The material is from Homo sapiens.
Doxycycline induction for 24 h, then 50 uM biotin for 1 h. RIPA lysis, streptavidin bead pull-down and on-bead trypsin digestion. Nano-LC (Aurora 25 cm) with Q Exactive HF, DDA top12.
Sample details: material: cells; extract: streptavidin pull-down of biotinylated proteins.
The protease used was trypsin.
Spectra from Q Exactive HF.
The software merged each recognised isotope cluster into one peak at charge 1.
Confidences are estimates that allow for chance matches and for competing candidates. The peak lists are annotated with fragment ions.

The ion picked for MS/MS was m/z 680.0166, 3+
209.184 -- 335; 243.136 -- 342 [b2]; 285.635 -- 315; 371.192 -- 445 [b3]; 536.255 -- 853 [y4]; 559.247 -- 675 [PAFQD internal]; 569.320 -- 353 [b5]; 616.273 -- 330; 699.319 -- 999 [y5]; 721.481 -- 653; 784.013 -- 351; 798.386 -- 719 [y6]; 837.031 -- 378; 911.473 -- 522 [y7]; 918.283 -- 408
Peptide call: LEQVVPAFQDLVYGW(+3.99)NR (35%)
Observed mass: 2037.028 Da